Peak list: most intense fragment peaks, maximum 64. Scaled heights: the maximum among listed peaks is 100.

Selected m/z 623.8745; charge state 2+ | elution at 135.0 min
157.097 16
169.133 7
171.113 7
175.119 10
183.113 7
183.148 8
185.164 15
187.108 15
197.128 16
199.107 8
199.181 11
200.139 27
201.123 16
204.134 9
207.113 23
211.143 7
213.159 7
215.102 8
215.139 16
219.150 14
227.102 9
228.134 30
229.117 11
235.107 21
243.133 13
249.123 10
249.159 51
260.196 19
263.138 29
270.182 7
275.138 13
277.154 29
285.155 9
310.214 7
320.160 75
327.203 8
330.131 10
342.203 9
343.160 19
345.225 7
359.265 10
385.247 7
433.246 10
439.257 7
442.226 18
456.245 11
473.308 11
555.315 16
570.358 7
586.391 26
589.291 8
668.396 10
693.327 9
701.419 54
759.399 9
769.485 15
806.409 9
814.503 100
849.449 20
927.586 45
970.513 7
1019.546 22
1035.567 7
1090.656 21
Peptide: GVYLIDLNVLK - 99%
Formula: C59H99N13O16 | Intensity explained: 40% | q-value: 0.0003 | Species: Aquifex aeolicus | Precursor neutral mass: 1245.734 Da | Residues whose order the peaks leave open: G1-V2, L10-K11
Labelled peaks:
157.10	b2
260.20	y2
320.16	b3
327.20	LNV internal
342.20	LID internal
343.16	DLN internal
359.27	y3
433.25	b4
456.25	IDLN internal
473.31	y4
586.39	y5
701.42	y6
814.50	y7
927.59	y8
1090.66	y9
Likely co-fragmented peptide: NLGLFIEDLGR, charge 2, m/z 623.84; its peaks: y1 175.12, b2 228.13, b3 285.16, y3 345.23, y5 589.29, y7 849.45, y9 1019.55

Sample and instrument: Source species: Aquifex aeolicus. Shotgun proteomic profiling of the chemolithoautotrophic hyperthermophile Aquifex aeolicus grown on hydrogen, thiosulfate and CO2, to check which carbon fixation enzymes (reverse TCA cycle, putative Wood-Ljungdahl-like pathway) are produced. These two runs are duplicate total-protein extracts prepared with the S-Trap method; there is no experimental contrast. Conditions of this sample: strain: VF5; material: cells; medium: SME mineral medium with thiosulfate under H2/CO2; time: late exponential phase; extract: total protein extract (5% SDS), S-Trap digestion. Digestion protease: trypsin. Spectra from Q Exactive, fragmentation method HCD.